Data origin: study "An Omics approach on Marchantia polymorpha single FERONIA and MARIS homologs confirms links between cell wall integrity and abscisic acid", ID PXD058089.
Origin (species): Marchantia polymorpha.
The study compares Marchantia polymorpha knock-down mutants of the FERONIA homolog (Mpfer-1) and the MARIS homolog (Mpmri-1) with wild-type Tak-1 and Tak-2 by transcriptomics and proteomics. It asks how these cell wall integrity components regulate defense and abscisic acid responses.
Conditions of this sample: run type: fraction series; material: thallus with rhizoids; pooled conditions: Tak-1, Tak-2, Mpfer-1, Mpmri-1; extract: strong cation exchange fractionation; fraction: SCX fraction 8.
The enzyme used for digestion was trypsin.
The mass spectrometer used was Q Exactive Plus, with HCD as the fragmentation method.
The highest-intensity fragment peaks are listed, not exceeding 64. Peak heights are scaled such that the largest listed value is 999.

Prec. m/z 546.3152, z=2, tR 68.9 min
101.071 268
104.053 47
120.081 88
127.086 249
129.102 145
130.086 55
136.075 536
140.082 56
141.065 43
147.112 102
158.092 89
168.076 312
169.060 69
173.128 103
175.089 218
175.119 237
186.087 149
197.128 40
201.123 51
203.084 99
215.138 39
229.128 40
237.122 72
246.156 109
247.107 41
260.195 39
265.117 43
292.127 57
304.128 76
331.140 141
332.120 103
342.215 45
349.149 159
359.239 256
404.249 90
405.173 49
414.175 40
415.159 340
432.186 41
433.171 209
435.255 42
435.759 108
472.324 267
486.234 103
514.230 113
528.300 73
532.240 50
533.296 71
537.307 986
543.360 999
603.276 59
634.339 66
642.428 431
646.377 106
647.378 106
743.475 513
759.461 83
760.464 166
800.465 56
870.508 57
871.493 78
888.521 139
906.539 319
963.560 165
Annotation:
a1	101.071
imm Y	136.075
a2	158.092
b2-H2O	168.076
b2-NH3	169.060
internal-TV-CO	173.128
y1	175.119
b2	186.087
internal-TV	201.123
y2-NH3	229.128
internal-YT-CO	237.122
y2	246.156
internal-YT-H2O	247.107
internal-YT	265.117
b3-H2O	331.140
b3-NH3	332.120
y3-NH3	342.215
b3	349.149
y3	359.239
b4-H2O	432.186
b4-NH3	433.171
y4	472.324
b5-NH3	532.240
p-H2O^2+	537.307
y5	543.360
b6-NH3	603.276
y6	642.428
y7	743.475
y8-H2O	888.521
y8	906.539
y9	963.560
Sequences that fit:
- QGYTVAILAR (confidence 0.99)
Formula: C49H82N14O14
Monoisotopic mass: 1090.6135 Da
Intensity explained: 69%
Bonds covered: 9 of 9
Organism: Marchantia polymorpha
Neutral mass: 1090.616 Da
Order not shown by the fragments: none